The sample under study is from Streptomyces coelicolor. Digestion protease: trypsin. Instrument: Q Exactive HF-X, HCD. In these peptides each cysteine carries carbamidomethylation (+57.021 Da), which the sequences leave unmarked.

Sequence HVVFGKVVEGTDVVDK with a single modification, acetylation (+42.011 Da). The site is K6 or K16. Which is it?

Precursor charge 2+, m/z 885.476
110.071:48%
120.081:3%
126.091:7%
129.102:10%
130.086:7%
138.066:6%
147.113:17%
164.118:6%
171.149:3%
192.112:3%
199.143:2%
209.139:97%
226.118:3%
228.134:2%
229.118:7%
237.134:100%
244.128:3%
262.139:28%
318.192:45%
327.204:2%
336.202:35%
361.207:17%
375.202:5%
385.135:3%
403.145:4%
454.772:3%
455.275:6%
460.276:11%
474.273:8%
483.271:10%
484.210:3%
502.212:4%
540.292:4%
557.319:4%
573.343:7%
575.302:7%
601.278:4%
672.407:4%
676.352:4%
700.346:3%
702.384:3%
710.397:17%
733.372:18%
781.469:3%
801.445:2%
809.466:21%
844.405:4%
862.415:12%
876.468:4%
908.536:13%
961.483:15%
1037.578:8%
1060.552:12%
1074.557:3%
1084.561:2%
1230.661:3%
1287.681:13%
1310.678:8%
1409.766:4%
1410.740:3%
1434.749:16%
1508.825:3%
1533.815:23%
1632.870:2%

So it is K6: HVVFGK[Acetyl]VVEGTDVVDK. Judged by y_2 at 262.139, y_7 at 733.372 and b_7 at 809.466, the fit is to K6 and not to K16.

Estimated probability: 99%
Labelled peaks: Imm-H = 110.071, Imm-F = 120.081, Imm-K(ac)-NH3 = 126.091, y_1-H2O = 129.102, y_1-NH3 = 130.086, y_1 = 147.113, internal VV-CO = 171.149, internal VV = 199.143, a_2 = 209.139, internal GK[Acetyl] = 228.134, internal VE = 229.118, b_2 = 237.134, y_2-H2O = 244.128, y_2 = 262.139, b_3-H2O = 318.192, internal GK[Acetyl]V = 327.204, b_3 = 336.202, y_3 = 361.207, internal FGK[Acetyl] = 375.202, internal EGTD = 403.145, b_8++ = 454.772, a_4 = 455.275, y_4 = 460.276, internal VFGK[Acetyl] = 474.273, b_4 = 483.271, b_5 = 540.292, y_5 = 575.302, y_6 = 676.352, b_6 = 710.397, y_7 = 733.372, a_7 = 781.469, b_7 = 809.466, y_8-H2O = 844.405, y_8 = 862.415, p-H2O++ = 876.468, b_8 = 908.536, y_9 = 961.483, b_9 = 1037.578, y_10 = 1060.552, y_11 = 1230.661, y_12 = 1287.681, b_12 = 1310.678, y_13 = 1434.749, y_14 = 1533.815, y_15 = 1632.870